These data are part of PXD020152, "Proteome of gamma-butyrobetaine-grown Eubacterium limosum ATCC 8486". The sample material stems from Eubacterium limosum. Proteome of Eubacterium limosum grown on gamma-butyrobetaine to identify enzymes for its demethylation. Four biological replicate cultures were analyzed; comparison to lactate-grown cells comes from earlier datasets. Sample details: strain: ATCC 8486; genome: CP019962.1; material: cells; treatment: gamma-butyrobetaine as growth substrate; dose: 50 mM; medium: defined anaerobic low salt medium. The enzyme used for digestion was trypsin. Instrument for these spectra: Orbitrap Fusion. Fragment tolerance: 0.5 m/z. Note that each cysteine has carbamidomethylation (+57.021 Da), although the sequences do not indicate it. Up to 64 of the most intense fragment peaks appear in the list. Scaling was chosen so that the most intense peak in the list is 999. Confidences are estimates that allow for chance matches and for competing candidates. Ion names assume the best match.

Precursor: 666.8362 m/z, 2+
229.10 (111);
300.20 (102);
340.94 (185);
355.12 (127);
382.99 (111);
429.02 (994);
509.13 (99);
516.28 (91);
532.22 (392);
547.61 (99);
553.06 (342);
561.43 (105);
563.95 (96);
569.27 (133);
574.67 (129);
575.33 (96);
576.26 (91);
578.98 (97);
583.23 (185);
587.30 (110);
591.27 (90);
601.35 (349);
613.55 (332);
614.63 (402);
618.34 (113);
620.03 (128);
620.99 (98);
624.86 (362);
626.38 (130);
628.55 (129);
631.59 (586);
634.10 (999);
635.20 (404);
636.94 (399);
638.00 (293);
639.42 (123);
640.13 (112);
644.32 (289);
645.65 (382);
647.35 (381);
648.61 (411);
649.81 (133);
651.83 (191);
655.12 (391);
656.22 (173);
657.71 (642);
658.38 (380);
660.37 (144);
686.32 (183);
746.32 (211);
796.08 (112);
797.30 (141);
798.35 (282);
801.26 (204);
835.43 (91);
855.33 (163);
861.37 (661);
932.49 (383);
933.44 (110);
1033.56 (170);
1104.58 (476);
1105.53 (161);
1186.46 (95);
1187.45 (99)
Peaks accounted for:
| m/z | ion |
|---|---|
| 532.22 | y5+ |
| 647.35 | y6+ +D |
| 746.32 | y7+ +V |
| 861.37 | y8+ +D |
| 932.49 | y9+ +A |
| 1033.56 | y10+ +T |
| 1104.58 | y11+ +A |
| 553.06 | y11++ |
| 229.10 | b2+ +VE |
| 300.20 | b3+ +A |
| 587.30 | b6+ +TAD |
| 686.32 | b7+ +V |
| 801.26 | b8+ +D |
| 1186.46 | b12+ |
| 382.99 | b4-H2O+ |
| 569.27 | b6-H2O+ |
| 657.71 | p-H2O++ |
| 933.44 | y9+ iso1 |
| 1105.53 | y11+ iso1 |
Candidate: VEATADVDGTQVK
Confidence: near certain, 99%
Precursor mass error: +0.7 ppm
Bond coverage: 8 of 12
From protein: Ig-like domain-containing protein (PTZ04_20525, A0ABT5UUK4)
Position in protein: 283-295
Species: Eubacterium limosum
Order taken from the database: V1-E2, G9-V12